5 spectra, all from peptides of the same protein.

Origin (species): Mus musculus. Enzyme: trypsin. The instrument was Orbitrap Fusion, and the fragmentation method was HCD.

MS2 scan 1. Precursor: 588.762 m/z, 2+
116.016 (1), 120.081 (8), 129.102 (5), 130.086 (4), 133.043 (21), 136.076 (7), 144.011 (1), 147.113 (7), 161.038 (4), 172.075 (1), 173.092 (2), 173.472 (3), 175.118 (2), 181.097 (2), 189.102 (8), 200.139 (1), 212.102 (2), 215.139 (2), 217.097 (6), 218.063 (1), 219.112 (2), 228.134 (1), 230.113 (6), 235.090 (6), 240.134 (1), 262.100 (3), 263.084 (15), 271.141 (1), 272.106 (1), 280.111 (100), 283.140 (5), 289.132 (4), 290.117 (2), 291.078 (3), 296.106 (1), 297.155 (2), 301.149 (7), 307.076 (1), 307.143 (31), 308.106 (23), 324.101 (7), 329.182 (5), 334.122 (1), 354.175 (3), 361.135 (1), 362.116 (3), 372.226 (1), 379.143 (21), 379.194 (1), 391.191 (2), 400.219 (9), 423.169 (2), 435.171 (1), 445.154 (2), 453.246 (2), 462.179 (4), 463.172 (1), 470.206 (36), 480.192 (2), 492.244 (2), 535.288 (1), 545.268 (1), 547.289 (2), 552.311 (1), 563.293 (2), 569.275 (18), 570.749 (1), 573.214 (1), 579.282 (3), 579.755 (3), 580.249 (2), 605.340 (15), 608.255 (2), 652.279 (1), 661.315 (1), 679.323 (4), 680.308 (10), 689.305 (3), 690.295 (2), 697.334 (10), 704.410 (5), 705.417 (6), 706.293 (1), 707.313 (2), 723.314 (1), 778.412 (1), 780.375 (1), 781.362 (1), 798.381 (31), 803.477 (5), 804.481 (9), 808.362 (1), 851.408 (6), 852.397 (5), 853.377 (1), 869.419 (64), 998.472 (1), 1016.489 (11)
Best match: C[+57.0215]FATQVYC[+57.0215]K
Probability: 0.99
Assignments: F immonium (120.081); y1-18 (129.102); y1-17 (130.086); a1 (133.043); Y immonium (136.076); y1 (147.113); internal-AT (173.092); internal-QV-28 (200.139); internal-TQ-18 (212.102); internal-FA (219.112); internal-QV (228.134); internal-TQ (230.113); a2 (280.111); internal-ATQ-18 (283.140); y2-18 (289.132); y2-17 (290.117); internal-YC[+57.0215]-28 (296.106); internal-ATQ (301.149); y2 (307.143); b2 (308.106); internal-YC[+57.0215] (324.101); internal-TQV (329.182); b3-18 (361.135); b3 (379.143); internal-ATQV (400.219); internal-VYC[+57.0215] (423.169); b4-18 (462.179); y3 (470.206); b4 (480.192); internal-TQVY (492.244); y4 (569.275); p-18^2 (579.755); p-17^2 (580.249); b5 (608.255); a6 (679.323); y5-17 (680.308); b6-18 (689.305); b6-17 (690.295); y5 (697.334); b6 (707.313); y6-18 (780.375); y6-17 (781.362); y6 (798.381); y7-18 (851.408); y7-17 (852.397); y7 (869.419); y8-18 (998.472); y8 (1016.489)

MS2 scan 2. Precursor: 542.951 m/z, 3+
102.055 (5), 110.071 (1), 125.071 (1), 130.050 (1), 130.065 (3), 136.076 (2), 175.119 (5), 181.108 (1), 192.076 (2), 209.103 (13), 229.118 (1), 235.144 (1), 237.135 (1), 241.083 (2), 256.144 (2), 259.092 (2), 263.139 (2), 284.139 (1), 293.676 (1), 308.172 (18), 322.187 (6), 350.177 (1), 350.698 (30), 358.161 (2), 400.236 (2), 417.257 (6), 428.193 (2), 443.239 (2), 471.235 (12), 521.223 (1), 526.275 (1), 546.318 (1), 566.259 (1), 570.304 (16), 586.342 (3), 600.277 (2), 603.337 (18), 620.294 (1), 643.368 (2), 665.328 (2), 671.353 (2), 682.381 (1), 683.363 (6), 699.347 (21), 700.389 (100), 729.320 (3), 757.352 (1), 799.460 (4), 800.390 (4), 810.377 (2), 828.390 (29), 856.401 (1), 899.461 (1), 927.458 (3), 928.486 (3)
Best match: AHVYVEEVPWK[+114.0429]R
Probability: 0.99
Assignments: E immonium (102.055); H immonium (110.071); Y immonium (136.076); y1 (175.119); a2 (181.108); b2 (209.103); internal-VE (229.118); internal-VY-28 (235.144); internal-HV (237.135); internal-EE-18 (241.083); internal-PW-28 (256.144); internal-EE (259.092); internal-VY (263.139); internal-PW (284.139); b3 (308.172); b6^2 (350.177); y4^2 (350.698); internal-VEE (358.161); y5^2 (400.236); y2 (417.257); a4 (443.239); b4 (471.235); internal-YVEE (521.223); internal-PWK[+114.0429] (526.275); b5 (570.304); y3 (603.337); a6 (671.353); y4-18 (682.381); y4-17 (683.363); b6 (699.347); y4 (700.389); y5 (799.460); a7 (800.390); b7-18 (810.377); b7 (828.390); a8 (899.461); b8 (927.458)

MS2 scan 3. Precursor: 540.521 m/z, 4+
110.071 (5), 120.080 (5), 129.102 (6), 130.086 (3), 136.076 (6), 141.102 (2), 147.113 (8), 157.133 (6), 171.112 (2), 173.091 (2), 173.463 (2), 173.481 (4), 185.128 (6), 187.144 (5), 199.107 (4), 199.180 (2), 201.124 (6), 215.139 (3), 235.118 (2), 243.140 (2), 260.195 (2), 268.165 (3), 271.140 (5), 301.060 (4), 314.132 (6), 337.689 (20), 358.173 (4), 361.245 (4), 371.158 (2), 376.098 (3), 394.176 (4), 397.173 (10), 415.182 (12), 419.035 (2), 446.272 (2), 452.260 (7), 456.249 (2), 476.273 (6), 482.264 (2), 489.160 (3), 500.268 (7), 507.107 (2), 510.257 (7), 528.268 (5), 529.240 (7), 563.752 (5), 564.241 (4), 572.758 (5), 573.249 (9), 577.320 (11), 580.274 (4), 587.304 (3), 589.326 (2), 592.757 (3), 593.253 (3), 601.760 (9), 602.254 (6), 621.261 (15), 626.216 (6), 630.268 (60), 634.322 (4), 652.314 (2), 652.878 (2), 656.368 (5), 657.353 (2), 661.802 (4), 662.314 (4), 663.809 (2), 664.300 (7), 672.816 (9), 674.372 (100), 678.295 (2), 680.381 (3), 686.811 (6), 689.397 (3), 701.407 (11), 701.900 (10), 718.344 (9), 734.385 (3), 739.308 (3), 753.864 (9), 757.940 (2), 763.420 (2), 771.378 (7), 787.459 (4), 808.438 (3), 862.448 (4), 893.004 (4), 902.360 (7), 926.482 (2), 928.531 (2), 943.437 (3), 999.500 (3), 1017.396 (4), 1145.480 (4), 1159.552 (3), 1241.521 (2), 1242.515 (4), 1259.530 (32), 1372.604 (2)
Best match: K[+114.0429]DYLHGDNSDIIPTDTIK
Probability: 0.99
Assignments: H immonium (110.071); y1-18 (129.102); y1-17 (130.086); Y immonium (136.076); y1 (147.113); internal-PT-28 (171.112); internal-TI-28 (187.144); internal-PT (199.107); internal-TI (215.139); y2 (260.195); y6^2 (337.689); b2 (358.173); y3 (361.245); internal-PTDT (415.182); y4 (476.273); internal-PTDTI (528.268); b8^2 (529.240); b9-18^2 (563.752); b9-17^2 (564.241); b9^2 (572.758); y5 (577.320); b10-18^2 (621.261); b10^2 (630.268); b4 (634.322); y6-18 (656.368); y6-17 (657.353); y6 (674.372); b11-17^2 (678.295); b11^2 (686.811); b5 (771.378); y7 (787.459); b7 (943.437); b10-18 (1241.521); b10-17 (1242.515); b10 (1259.530); b11 (1372.604)

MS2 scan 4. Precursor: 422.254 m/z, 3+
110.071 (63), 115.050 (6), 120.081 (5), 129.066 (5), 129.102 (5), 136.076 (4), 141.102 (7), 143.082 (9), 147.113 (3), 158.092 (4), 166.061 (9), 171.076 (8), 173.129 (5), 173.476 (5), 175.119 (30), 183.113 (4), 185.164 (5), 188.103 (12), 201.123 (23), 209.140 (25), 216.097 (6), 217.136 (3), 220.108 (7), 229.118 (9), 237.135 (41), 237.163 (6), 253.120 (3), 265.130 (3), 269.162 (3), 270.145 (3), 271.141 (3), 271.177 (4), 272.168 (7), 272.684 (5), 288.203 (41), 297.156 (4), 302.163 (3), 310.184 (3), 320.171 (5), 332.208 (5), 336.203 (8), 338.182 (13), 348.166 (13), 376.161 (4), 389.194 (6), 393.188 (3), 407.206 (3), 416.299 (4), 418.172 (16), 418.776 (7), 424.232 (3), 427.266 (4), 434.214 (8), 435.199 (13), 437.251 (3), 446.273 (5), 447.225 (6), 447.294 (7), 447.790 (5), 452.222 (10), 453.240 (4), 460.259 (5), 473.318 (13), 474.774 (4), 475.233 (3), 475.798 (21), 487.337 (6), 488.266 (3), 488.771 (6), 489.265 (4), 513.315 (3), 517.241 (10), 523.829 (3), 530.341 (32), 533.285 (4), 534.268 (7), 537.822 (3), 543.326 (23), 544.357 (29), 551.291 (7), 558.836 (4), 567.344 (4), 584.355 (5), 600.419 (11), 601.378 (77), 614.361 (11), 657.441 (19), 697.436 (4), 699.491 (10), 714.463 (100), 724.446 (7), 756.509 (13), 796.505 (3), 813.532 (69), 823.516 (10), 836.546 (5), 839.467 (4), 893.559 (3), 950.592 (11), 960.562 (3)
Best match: NTVHVLAK[+114.0429]LR
Probability: 0.99
Assignments: H immonium (110.071); y1-17 (158.092); internal-TV-28 (173.129); y1 (175.119); internal-TV-18 (183.113); a2 (188.103); internal-TV (201.123); internal-VH-28 (209.140); b2 (216.097); internal-VH (237.135); y2-17 (271.177); y2 (288.203); b3-18 (297.156); internal-TVH-18 (320.171); internal-VHV (336.203); internal-TVH (338.182); a4 (424.232); internal-LAK[+114.0429] (427.266); b4-18 (434.214); b4-17 (435.199); internal-TVHV (437.251); b4 (452.222); y7^2 (475.798); y3-17 (513.315); y3 (530.341); b5-18 (533.285); b5-17 (534.268); b5 (551.291); y9-17^2 (567.344); y4-17 (584.355); y4 (601.378); y5-17 (697.436); y5 (714.463); y6-17 (796.505); y6 (813.532); y7 (950.592)

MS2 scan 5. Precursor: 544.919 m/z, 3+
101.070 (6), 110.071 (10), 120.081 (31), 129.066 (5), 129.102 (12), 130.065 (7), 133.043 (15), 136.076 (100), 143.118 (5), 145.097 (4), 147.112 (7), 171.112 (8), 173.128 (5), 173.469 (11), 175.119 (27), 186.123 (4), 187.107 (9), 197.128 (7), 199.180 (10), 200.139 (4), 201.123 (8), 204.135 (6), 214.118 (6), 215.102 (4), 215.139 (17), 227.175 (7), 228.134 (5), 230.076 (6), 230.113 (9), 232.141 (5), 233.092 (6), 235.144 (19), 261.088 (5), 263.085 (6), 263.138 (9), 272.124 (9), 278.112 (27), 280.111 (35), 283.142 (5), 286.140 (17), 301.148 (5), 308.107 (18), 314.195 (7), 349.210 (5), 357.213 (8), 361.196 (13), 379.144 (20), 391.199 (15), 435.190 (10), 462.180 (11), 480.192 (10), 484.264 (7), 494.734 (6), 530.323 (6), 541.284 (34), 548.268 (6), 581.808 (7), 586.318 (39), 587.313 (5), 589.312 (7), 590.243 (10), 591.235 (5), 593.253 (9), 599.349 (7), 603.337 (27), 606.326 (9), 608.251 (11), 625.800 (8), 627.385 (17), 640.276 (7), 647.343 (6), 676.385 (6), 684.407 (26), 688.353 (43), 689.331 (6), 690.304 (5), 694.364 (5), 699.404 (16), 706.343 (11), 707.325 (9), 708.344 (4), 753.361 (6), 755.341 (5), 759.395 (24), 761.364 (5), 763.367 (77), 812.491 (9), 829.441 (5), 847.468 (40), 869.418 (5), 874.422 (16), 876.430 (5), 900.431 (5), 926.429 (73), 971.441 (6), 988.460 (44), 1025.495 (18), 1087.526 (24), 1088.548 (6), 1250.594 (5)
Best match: C[+57.0215]FATQVYC[+57.0215]K[+114.0429]WR
Probability: 0.99
Assignments: Q immonium (101.070); F immonium (120.081); a1 (133.043); Y immonium (136.076); y1 (175.119); internal-QV-28 (200.139); internal-QV (228.134); internal-TQ (230.113); internal-VY-28 (235.144); internal-VY (263.138); a2 (280.111); b2 (308.107); y2 (361.196); b3 (379.144); internal-QVY (391.199); b4-18 (462.180); b4 (480.192); b5-18 (590.243); y3 (603.337); b5 (608.251); b6 (707.325); y4 (763.367); y5 (926.429); y6 (1025.495)
Probably co-isolated: LGDVYVNDAFGTAHR [z=3] - b2 (171.112); b3 (286.140); y4 (484.264); y5 (541.284); b5 (548.268); b6 (647.343); y6 (688.353); y7 (759.395); y8 (874.422); y9 (988.460); y10 (1087.526); y11 (1250.594)

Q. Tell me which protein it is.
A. Uricase (Uox, P25688).

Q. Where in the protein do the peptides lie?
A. KDYLHGDNSDIIPTDTIK (55-72), NTVHVLAKLR (73-82), AHVYVEEVPWKR (108-119), CFATQVYCK (188-196), CFATQVYCKWR (188-198).

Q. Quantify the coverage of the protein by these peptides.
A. 51 of 303 residues (17%).